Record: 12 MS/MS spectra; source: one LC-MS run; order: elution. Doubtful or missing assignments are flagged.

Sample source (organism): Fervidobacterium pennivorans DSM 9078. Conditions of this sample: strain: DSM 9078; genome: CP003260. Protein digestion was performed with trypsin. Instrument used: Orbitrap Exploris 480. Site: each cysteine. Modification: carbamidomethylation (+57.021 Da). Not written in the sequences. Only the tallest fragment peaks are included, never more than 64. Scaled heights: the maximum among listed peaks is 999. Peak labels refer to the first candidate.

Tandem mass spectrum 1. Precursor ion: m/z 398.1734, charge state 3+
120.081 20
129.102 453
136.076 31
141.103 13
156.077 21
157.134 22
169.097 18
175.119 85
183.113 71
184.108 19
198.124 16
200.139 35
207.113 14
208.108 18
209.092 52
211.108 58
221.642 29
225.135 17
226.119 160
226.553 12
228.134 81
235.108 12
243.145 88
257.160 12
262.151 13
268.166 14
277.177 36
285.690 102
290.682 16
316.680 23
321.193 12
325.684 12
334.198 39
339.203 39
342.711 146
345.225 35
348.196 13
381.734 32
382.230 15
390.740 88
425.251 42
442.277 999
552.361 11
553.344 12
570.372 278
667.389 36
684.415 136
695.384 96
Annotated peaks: none
Possible peptides: none found

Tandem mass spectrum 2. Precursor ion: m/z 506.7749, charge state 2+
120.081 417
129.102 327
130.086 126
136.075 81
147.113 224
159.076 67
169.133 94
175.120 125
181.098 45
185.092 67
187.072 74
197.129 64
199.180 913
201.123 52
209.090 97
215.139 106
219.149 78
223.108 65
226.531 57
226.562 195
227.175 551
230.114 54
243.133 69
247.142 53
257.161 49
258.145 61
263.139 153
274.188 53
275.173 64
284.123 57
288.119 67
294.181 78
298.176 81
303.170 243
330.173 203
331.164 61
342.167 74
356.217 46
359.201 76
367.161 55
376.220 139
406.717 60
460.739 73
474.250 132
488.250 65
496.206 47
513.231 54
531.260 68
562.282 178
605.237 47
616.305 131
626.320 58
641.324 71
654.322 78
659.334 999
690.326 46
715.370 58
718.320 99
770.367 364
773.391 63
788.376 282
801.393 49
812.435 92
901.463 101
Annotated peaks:
175.120  y(1)
359.201  y(3)
488.250  y(4)
616.305  y(5)
715.370  y(6)
812.435  y(7)
406.717  y(7)++
201.123  b(2)
298.176  b(3)
Possible peptides:
#1 LSPVQEPSR, 85%
#2 another sequence or form, 15%
Modified residues: none | Source protein: Glucose-1-phosphate thymidylylransferase, long form (Ferpe_1869, H9UEH5) | Protein positions: 134-142 | Taxon: Fervidobacterium pennivorans | Termini: one end was not made by the enzyme

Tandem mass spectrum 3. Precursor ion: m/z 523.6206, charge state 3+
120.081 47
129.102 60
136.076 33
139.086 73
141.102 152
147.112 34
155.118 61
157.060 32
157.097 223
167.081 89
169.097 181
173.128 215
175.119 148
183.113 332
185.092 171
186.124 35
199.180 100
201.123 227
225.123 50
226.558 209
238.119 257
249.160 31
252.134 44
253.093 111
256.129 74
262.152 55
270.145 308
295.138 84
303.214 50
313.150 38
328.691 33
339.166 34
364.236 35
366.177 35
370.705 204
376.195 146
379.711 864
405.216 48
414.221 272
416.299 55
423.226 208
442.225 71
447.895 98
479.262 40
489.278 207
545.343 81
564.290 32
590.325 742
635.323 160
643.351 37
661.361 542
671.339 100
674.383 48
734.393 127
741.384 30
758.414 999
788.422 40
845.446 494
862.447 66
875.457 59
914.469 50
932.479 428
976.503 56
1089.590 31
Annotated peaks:
175.119  y(1)
303.214  y(2)
416.299  y(3)
545.343  y(4)
674.383  y(5)
788.422  y(6)
875.457  y(7)
976.503  y(8)
1089.590  y(9)
671.339  y(11)++
447.895  y(11)+++
364.236  b(3)
479.262  b(4)
328.691  y(5)-H2O++
199.180  a(2)
Possible peptides:
#1 IIHDLTSNEELKR selected as M+1, 90%
Modified residues: none | Source protein: Diguanylate cyclase (GGDEF) domain-containing protein (Ferpe_0784, H9UBK8) | Protein positions: 170-182 | Taxon: Fervidobacterium pennivorans

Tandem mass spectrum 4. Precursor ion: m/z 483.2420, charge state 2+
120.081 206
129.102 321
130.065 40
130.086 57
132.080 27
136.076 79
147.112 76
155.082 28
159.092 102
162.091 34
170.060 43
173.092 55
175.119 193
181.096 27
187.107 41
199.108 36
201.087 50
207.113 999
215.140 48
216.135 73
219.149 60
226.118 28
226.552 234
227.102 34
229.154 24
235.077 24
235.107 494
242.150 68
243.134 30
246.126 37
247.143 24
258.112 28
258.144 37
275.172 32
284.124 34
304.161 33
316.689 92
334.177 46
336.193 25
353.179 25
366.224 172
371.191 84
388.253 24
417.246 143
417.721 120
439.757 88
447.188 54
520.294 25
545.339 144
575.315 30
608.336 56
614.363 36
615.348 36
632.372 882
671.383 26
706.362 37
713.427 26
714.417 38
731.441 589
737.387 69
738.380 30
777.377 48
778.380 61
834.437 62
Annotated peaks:
147.112  y(1)
275.172  y(2)
388.253  y(3)
608.336  y(5)
737.387  y(6)
834.437  y(7)
417.721  y(7)++
129.102  y(1)-H2O
130.086  y(1)-NH3
258.144  y(2)-NH3
136.076  Y immonium
Possible peptides:
#1 MPEGYIQK, 90%
Modified residues: none | Source protein: Aspartate carbamoyltransferase (Ferpe_0278, H9UA76) | Protein positions: 212-219 | Taxon: Fervidobacterium pennivorans | Termini: one end was not made by the enzyme

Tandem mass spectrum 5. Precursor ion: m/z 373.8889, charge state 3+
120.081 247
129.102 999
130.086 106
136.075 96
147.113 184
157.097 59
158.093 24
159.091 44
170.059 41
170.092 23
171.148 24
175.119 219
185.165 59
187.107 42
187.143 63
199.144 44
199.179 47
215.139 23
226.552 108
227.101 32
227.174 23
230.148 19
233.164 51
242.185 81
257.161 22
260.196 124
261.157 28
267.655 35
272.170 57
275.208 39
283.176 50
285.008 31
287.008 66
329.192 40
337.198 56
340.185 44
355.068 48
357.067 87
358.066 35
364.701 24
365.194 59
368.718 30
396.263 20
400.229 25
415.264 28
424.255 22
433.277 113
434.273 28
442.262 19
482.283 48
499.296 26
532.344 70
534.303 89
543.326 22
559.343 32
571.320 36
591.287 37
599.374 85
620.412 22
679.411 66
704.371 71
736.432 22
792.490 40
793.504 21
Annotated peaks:
147.113  y(1)
260.196  y(2)
187.143  y(3)++
599.374  y(5)
736.432  y(6)
368.718  y(6)++
482.283  y(9)++
157.097  b(2)
130.086  y(1)-NH3
242.185  y(2)-H2O
129.102  a(2)
340.185  internal-PEI
365.194  internal-GGLH
Possible peptides:
#1 GVGGLHPEIIK, 99%
Modified residues: none | Source protein: Ribonuclease Y (rny, H9UDW2) | Protein positions: 308-318 | Taxon: Fervidobacterium pennivorans | Termini: one end was not made by the enzyme

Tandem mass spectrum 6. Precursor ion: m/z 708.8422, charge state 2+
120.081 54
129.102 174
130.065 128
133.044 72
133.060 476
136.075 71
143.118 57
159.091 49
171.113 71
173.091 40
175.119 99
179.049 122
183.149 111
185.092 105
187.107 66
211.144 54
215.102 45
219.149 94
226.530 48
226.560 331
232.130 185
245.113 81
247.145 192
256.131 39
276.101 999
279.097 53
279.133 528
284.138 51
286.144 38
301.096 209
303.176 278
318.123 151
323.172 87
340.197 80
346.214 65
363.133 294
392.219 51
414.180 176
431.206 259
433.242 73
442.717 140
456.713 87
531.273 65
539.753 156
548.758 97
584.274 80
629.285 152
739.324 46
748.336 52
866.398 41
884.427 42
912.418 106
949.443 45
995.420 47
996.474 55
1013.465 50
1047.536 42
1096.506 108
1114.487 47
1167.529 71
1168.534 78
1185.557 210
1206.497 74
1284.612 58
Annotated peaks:
133.060  y(1)
232.130  y(2)
629.285  b(6)
912.418  b(8)
456.713  b(8)++
1013.465  b(9)
1185.557  b(11)
1284.612  b(12)
215.102  y(2)-NH3
884.427  y(8)-H2O
1096.506  b(10)-H2O
548.758  b(10)-H2O++
1167.529  b(11)-H2O
1168.534  b(11)-NH3
584.274  b(11)-H2O++
159.091  W immonium
Possible peptides:
#1 KSSPDNPWTTAVN, 80%
#2 another sequence or form, 20%

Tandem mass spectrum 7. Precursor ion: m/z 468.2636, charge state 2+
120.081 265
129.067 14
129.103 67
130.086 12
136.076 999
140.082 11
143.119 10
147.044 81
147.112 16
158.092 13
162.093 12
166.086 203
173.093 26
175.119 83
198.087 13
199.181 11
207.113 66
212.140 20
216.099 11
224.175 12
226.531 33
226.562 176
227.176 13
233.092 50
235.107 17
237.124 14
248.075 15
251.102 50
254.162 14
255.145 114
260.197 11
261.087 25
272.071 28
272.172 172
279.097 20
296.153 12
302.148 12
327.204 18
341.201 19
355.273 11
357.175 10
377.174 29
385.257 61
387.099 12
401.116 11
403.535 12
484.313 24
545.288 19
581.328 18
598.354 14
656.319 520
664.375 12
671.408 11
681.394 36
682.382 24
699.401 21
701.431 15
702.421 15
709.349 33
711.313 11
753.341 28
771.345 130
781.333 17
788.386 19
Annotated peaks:
166.086  y(1)
237.124  y(2)
355.273  b(3)
484.313  b(4)
598.354  b(5)
699.401  b(6)
224.175  b(2)-H2O
581.328  b(5)-NH3
681.394  b(6)-H2O
682.382  b(6)-NH3
341.201  b(6)-H2O++
671.408  a(6)
120.081  F immonium
Possible peptides:
#1 KLLENTAF, 80%
#2 another sequence or form, 20%

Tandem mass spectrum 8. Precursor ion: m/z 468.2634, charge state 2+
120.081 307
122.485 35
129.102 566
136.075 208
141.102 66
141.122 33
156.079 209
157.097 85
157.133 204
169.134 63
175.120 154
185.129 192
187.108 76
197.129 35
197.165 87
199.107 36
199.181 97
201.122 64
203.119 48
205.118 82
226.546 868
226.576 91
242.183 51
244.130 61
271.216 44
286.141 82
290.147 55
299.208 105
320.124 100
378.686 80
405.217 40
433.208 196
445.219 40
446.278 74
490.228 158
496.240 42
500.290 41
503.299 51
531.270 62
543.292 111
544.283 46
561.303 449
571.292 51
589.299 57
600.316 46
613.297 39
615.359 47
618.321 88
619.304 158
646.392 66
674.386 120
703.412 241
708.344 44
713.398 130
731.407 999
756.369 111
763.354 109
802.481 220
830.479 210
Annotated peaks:
205.118  y(2)
242.183  b(2)
299.208  b(3)
446.278  b(4)
561.303  b(5)
674.386  b(6)
731.407  b(7)
830.479  b(8)
187.108  y(2)-H2O
244.130  y(3)-H2O
619.304  y(6)-H2O
543.292  b(5)-H2O
544.283  b(5)-NH3
713.398  b(7)-H2O
271.216  a(3)
646.392  a(6)
703.412  a(7)
802.481  a(8)
286.141  internal-DLG
320.124  internal-GFD
433.208  internal-LGFD
120.081  F immonium
Possible peptides:
#1 KLGFDLGVS, 99%
Modified residues: none | Source protein: 8-amino-7-ketopelargonate synthase (Ferpe_1636, H9UDV1) | Protein positions: 313-321 | Taxon: Fervidobacterium pennivorans | Termini: one end was not made by the enzyme

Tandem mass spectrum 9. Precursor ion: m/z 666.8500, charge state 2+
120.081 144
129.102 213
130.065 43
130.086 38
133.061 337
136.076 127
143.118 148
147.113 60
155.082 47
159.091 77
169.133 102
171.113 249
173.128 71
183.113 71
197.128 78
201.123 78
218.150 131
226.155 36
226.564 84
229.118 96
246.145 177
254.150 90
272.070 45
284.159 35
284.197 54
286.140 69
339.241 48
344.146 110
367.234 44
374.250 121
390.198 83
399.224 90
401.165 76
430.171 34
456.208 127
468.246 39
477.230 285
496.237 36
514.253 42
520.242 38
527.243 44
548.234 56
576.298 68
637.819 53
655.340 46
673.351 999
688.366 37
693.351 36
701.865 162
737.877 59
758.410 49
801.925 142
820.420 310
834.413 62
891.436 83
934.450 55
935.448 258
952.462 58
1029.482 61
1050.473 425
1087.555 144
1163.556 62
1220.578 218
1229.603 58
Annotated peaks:
147.113  y(1)
218.150  y(2)
390.198  y(4)
477.230  y(5)
576.298  y(6)
673.351  y(7)
820.420  y(8)
935.448  y(9)
171.113  b(2)
284.197  b(3)
129.102  y(1)-H2O
130.086  y(1)-NH3
201.123  y(2)-NH3
655.340  y(7)-H2O
496.237  b(5)-NH3
143.118  a(2)
169.133  internal-PV-CO
197.128  internal-PV
284.159  internal-PVS
456.208  internal-PVSGD
527.243  internal-PVSGDA
120.081  F immonium
Possible peptides:
#1 LGLNDFPVSGDAK, 90%
Modified residues: none

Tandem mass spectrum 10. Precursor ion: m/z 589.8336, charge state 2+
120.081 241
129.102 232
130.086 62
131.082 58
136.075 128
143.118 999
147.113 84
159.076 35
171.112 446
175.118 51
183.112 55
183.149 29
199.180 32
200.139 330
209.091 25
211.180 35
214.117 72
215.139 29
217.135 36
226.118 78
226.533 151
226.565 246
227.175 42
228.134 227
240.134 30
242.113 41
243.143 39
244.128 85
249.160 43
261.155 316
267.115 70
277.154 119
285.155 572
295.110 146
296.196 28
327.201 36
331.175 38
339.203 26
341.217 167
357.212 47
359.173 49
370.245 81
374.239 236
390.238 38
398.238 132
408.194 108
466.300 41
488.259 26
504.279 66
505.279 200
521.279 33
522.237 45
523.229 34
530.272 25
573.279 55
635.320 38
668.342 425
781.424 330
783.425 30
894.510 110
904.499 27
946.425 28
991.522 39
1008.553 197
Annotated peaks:
147.113  y(1)
261.155  y(2)
374.239  y(3)
505.279  y(4)
668.342  y(5)
781.424  y(6)
894.510  y(7)
1008.553  y(8)
171.112  b(2)
285.155  b(3)
398.238  b(4)
129.102  y(1)-H2O
130.086  y(1)-NH3
243.143  y(2)-H2O
244.128  y(2)-NH3
357.212  y(3)-NH3
991.522  y(8)-NH3
143.118  a(2)
370.245  a(4)
199.180  internal-LI-CO
200.139  internal-NL-CO
214.117  internal-VN
227.175  internal-LI
228.134  internal-NL
249.160  internal-IY-CO
267.115  internal-YM-CO
277.154  internal-IY
295.110  internal-YM
327.201  internal-VNL
341.217  internal-NLI
359.173  internal-MLN
390.238  internal-LIY
408.194  internal-IYM
504.279  internal-NLIY
521.279  internal-LIYM
522.237  internal-YMLN
136.075  Y immonium
Possible peptides:
#1 AVNLIYMLNK, 99%
Modified residues: none | Source protein: Serine-pyruvate aminotransferase/archaeal aspartate aminotransferase (Ferpe_0342, H9UAE0) | Protein positions: 239-248 | Taxon: Fervidobacterium pennivorans | Termini: one end was not made by the enzyme

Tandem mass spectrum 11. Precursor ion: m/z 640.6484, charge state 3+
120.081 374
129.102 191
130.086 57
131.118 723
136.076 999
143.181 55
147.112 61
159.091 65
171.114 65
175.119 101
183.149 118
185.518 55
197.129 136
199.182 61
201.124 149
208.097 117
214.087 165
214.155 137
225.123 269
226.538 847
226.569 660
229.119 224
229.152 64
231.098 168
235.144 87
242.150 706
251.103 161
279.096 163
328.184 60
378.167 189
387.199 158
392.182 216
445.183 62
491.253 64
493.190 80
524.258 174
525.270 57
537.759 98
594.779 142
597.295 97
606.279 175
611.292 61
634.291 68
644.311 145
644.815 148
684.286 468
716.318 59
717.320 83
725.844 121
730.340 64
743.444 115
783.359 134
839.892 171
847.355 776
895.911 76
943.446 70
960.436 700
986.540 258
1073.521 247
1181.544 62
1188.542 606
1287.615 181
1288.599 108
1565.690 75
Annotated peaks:
231.098  y(2)
387.199  y(3)
524.258  y(4)
684.286  y(5)
847.355  y(6)
960.436  y(7)
1073.521  y(8)
1188.542  y(9)
594.779  y(9)++
1287.615  y(10)
644.311  y(10)++
725.844  y(11)++
783.359  y(12)++
839.892  y(13)++
242.150  b(2)
225.123  b(2)-NH3
214.155  a(2)
201.124  internal-LD-CO
229.119  internal-LD
251.103  internal-DY-CO
279.096  internal-DY
378.167  internal-DYV
392.182  internal-LDY
491.253  internal-LDYV
493.190  internal-DYVD
136.076  Y immonium
644.815  y(10)++ isotope
Possible peptides:
#1 LQLDYVDILYCHRPD, 99%
Modified residues: only the fixed ones | Source protein: Oxidoreductase, aryl-alcohol dehydrogenase like protein (Ferpe_1012, H9UC78) | Protein positions: 109-123 | Taxon: Fervidobacterium pennivorans | Termini: one end was not made by the enzyme

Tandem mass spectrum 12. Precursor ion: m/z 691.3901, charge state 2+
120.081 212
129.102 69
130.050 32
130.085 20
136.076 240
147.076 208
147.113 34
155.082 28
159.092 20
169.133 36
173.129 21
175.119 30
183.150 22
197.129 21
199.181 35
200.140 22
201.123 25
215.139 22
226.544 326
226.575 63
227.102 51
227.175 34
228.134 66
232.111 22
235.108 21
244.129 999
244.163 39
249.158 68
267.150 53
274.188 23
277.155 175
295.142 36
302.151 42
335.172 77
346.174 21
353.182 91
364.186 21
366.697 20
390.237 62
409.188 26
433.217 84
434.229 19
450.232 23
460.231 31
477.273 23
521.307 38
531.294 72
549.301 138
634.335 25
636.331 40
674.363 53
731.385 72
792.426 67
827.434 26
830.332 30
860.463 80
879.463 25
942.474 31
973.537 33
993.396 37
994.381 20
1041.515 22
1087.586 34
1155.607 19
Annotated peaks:
147.076  y(1)
244.129  y(2)
792.426  y(8)
879.463  y(9)
277.155  b(2)
390.237  b(3)
130.050  y(1)-NH3
227.102  y(2)-NH3
249.158  a(2)
155.082  internal-PG
169.133  internal-PV-CO
173.129  internal-LS-CO
197.129  internal-PV
199.181  internal-LL-CO
201.123  internal-LS
227.175  internal-LL
353.182  internal-PGPT
450.232  internal-PGPTP
549.301  internal-PGPTPV
136.076  Y immonium
Possible peptides:
#1 YLLLSPGPTPVPQ, 99%
Modified residues: none | Source protein: Serine-pyruvate aminotransferase/archaeal aspartate aminotransferase (Ferpe_0342, H9UAE0) | Protein positions: 5-17 | Taxon: Fervidobacterium pennivorans | Termini: one end was not made by the enzyme